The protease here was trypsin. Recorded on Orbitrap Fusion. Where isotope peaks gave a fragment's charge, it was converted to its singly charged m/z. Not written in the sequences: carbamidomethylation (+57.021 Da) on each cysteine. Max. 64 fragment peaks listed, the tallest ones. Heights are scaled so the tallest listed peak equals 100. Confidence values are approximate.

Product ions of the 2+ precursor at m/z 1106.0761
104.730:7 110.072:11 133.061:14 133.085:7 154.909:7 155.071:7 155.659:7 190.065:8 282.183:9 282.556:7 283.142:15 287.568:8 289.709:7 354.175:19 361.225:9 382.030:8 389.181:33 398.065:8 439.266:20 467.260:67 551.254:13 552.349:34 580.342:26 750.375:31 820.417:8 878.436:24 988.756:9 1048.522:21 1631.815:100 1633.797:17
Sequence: LPAGGALPSNWVAVQPYESVR [very likely]
Modifications: none; Chemical formula: C101H155N27O29; Calculated mass: 2210.1484 Da; Precursor mass error: -4.9 ppm; Backbone bonds with an ion: 7 of 20; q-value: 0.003; Neutral mass: 2210.138 Da; Order not shown by the fragments: L1-A3, G4-A6, P8-V12, A13-V14, P16-E18, S19-R21
Marked peaks: b3 at 282.183, PAGGA internal at 354.175, y3 at 361.225, QPY internal at 389.181, a6 at 439.266, b6 at 467.260, a7 at 552.349, b7 at 580.342, y6 at 750.375, y7 at 878.436, y9 at 1048.522, y14 at 1631.815